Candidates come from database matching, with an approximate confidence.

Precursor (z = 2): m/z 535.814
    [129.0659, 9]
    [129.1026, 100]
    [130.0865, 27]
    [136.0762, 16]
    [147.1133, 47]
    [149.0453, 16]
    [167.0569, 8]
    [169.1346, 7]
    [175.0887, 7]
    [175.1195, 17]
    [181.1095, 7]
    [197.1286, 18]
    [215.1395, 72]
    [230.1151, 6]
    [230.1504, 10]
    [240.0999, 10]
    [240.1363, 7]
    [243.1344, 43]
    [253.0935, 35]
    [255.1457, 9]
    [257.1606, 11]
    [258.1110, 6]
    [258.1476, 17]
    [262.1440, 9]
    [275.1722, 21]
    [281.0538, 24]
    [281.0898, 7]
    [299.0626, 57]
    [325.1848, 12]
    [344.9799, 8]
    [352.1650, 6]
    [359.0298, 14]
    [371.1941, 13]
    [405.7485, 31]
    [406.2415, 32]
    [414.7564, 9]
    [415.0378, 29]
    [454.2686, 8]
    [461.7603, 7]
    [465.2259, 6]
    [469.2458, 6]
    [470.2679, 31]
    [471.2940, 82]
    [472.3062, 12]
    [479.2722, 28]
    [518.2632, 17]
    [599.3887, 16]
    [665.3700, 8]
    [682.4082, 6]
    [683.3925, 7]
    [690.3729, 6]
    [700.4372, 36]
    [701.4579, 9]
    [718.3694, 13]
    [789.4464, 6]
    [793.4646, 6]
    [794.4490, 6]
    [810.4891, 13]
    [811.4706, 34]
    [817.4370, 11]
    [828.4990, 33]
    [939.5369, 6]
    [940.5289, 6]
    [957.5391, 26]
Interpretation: IEQTKPVQK, probability 0.99
PTMs: none
Calculated monoisotopic mass: 1069.6132 Da
Share of listed intensity explained: 65%
Observed mass: 1069.613 Da
Fragment ions:
    [129.0659, 9] <n/a>
    [129.1026, 100] <y1-18>
    [130.0865, 27] <y1-17>
    [136.0762, 16] <n/a>
    [147.1133, 47] <y1>
    [149.0453, 16] <n/a>
    [167.0569, 8] <n/a>
    [169.1346, 7] <internal-PV-28>
    [175.0887, 7] <n/a>
    [175.1195, 17] <n/a>
    [181.1095, 7] <n/a>
    [197.1286, 18] <internal-PV>
    [215.1395, 72] <a2>
    [230.1151, 6] <internal-QT>
    [230.1504, 10] <internal-TK>
    [240.0999, 10] <internal-EQ-18>
    [240.1363, 7] <n/a>
    [243.1344, 43] <b2>
    [253.0935, 35] <n/a>
    [255.1457, 9] <n/a>
    [257.1606, 11] <y2-18>
    [258.1110, 6] <internal-EQ>
    [258.1476, 17] <y2-17>
    [262.1440, 9] <n/a>
    [275.1722, 21] <y2>
    [281.0538, 24] <n/a>
    [281.0898, 7] <n/a>
    [299.0626, 57] <n/a>
    [325.1848, 12] <n/a>
    [344.9799, 8] <n/a>
    [352.1650, 6] <n/a>
    [359.0298, 14] <n/a>
    [371.1941, 13] <b3>
    [405.7485, 31] <y7-18^2>
    [406.2415, 32] <y7-17^2>
    [414.7564, 9] <y7^2>
    [415.0378, 29] <n/a>
    [454.2686, 8] <y4-17>
    [461.7603, 7] <n/a>
    [465.2259, 6] <n/a>
    [469.2458, 6] <n/a>
    [470.2679, 31] <y8-18^2>
    [471.2940, 82] <y4>
    [472.3062, 12] <n/a>
    [479.2722, 28] <y8^2>
    [518.2632, 17] <n/a>
    [599.3887, 16] <y5>
    [665.3700, 8] <n/a>
    [682.4082, 6] <n/a>
    [683.3925, 7] <n/a>
    [690.3729, 6] <n/a>
    [700.4372, 36] <y6>
    [701.4579, 9] <n/a>
    [718.3694, 13] <n/a>
    [789.4464, 6] <n/a>
    [793.4646, 6] <n/a>
    [794.4490, 6] <n/a>
    [810.4891, 13] <y7-18>
    [811.4706, 34] <y7-17>
    [817.4370, 11] <n/a>
    [828.4990, 33] <y7>
    [939.5369, 6] <y8-18>
    [940.5289, 6] <n/a>
    [957.5391, 26] <y8>

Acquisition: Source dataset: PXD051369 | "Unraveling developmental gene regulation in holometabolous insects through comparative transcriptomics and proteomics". The origin of the sample is Bombyx mori. Sample conditions: material: whole animal; time: pupa, day 3 post-pupation; stage: pupa. Digested with trypsin. Acquired on Orbitrap Exploris 480 with HCD.